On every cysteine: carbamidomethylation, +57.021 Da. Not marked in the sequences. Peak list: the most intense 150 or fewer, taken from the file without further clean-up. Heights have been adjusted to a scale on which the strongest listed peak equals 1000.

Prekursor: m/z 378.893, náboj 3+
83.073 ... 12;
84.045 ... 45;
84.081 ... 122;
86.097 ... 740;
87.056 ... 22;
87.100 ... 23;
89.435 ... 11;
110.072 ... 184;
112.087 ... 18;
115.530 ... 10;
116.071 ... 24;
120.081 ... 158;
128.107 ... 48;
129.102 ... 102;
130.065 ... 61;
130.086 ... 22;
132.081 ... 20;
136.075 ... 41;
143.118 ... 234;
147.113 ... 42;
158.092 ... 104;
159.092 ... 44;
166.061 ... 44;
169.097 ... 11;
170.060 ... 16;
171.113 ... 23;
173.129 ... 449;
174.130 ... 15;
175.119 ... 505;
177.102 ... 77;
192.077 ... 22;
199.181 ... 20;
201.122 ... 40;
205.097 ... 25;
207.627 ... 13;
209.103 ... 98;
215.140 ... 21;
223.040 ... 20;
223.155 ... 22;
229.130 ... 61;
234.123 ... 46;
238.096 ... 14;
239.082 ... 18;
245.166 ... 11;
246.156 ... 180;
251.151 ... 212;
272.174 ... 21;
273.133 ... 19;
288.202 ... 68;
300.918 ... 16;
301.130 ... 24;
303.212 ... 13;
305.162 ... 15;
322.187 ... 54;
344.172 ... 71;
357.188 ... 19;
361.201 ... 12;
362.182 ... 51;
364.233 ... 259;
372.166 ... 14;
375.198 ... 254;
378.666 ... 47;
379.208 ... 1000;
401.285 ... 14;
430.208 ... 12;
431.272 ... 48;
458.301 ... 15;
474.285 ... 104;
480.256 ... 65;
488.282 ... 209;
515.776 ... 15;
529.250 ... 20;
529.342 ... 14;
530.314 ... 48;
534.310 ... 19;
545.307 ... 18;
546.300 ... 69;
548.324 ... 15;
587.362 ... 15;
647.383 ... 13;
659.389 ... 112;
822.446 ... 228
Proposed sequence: IHIPSVLEAR
Probability correct: 0.99
Mods: none
Formula: C51H87N15O14
Monoisotopic mass: 1133.6557 Da
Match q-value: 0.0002
Source protein: Aspartate--tRNA ligase, cytoplasmic (BJF96_g3800, A0A2J8C7E0)
Species: Verticillium dahliae
Neutral mass: 1133.657 Da
Stretches of unproven order: I1-H2, P4-S5
Interpreted peaks: 175.119 y_1+, 246.156 y_2+, 375.198 y_3+, 488.282 y_4+, 251.151 b_2+, 364.233 b_3+, 548.324 b_5+, 647.383 b_6+, 158.092 y_1-NH3+, 229.130 y_2-NH3+, 357.188 y_3-H2O+, 530.314 b_5-H2O+, 223.155 a_2+, 84.045 immonium E-H2O, 86.097 immonium L/I, 110.072 immonium H, 112.087 immonium R-NH3, 87.100 immonium L/I M+1

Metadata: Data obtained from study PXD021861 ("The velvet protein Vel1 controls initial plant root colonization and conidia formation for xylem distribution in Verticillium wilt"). The sample derives from Verticillium dahliae JR2. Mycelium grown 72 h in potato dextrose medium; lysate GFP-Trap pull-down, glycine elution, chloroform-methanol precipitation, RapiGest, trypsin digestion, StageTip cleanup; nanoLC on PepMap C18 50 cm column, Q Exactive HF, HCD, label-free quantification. Experimental condition: strain: JR2; material: mycelium; medium: potato dextrose medium; time: 72 h growth; extract: GFP-Trap affinity pull-down. Protease for the digest: trypsin. Note that the instrument was Q Exactive HF. Charge deconvolution was applied to those fragments whose charge was readable.